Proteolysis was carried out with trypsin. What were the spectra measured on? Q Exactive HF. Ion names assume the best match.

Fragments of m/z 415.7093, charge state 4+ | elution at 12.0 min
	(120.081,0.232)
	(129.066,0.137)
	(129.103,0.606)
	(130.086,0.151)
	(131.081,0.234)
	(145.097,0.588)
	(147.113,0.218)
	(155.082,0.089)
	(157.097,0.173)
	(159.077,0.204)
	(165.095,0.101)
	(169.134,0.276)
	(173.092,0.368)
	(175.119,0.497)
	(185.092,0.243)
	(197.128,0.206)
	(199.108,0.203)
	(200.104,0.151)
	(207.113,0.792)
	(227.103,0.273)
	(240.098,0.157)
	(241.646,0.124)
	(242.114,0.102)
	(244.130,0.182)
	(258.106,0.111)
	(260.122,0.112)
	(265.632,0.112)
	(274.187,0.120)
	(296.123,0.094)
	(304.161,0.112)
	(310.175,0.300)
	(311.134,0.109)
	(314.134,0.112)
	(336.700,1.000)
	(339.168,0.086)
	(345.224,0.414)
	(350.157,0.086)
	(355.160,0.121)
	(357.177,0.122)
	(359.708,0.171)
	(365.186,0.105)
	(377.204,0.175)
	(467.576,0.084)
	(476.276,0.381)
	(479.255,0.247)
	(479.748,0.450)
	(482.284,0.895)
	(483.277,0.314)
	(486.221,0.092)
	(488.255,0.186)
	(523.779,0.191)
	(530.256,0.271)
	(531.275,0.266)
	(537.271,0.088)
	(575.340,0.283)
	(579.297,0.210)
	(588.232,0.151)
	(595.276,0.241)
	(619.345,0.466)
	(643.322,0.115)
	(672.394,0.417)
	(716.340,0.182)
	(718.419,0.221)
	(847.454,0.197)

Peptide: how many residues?
Residue count: 15.

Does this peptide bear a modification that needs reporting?
Nope.

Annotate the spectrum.
175.12: y1
274.19: y2
345.22: y3
482.28: y4
241.65: y4(2+)
619.35: y5
310.18: y5(2+)
359.71: y6(2+)
847.45: y7
488.26: y8(2+)
523.78: y9(2+)
467.58: y12(3+)
173.09: b2
260.12: b3
357.18: b4
486.22: b5
479.26: y8-H2O(2+)
479.75: y8-NH3(2+)
579.30: y10-NH3(2+)
643.32: y11-H2O(2+)
155.08: b2-H2O
242.11: b3-H2O
339.17: b4-H2O
145.10: a2
131.08: internal AS-CO
157.10: internal SP-CO
159.08: internal AS
185.09: internal SP
199.11: internal PE-CO
200.10: internal QA
227.10: internal PE
296.12: internal SPE-H2O
314.13: internal SPE
355.16: internal PEQ

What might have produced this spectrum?
TASPEQAQEVHHAVR
Chance of being right: 0.99
Not ruled out: none close

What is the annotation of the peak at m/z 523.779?
The ion y9(2+) gives the peak at m/z 523.779; it corresponds to the last 9 residues (AQEVHHAVR), charge 2+.

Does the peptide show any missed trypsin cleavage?
There are none.

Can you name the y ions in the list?
y1, y2, y3, y4, y5, y6, y7, y8, y9 and y12.